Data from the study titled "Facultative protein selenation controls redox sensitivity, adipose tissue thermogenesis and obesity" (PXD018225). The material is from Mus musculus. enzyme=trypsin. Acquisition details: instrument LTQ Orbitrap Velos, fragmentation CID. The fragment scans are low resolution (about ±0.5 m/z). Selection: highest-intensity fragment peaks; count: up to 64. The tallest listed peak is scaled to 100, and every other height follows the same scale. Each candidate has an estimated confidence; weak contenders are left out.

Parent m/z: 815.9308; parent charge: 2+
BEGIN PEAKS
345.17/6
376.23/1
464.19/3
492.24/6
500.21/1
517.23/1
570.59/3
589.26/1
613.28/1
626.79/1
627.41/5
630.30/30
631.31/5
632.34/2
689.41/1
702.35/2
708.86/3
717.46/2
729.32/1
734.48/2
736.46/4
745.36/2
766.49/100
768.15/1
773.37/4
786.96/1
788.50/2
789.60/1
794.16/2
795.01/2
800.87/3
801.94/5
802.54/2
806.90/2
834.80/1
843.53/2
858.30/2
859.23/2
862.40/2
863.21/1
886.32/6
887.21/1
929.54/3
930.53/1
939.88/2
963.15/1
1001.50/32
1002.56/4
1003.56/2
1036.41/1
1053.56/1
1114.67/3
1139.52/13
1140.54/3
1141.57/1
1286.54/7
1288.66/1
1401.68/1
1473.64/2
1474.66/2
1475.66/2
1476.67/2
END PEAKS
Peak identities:
  517.23 y4
  630.30 y5
  929.54 y8
  1139.52 y10
  1286.54 y11
  345.17 b1
  492.24 b2
  702.35 b4
  773.37 b5
  1001.50 b7
  1114.67 b8
  464.19 a2
  806.90 precursor-H2O++
  631.31 y5 iso1
  930.53 y8 iso1
  1002.56 b7 iso1
  1140.54 y10 iso1
Proposed sequence: (+229.16)-DFPLALDIGC(+125.05)GR
Confidence: 99%
Modifications: a TMT 6/10/11-plex tag on the N-terminus and N-ethylmaleimide on C10 | Elemental formula: C70[13C]4H116N17[15N]O21S | Monoisotopic mass: 1629.8388 Da | Cleavages seen: 6 of 11 | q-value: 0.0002 | Species: Mus musculus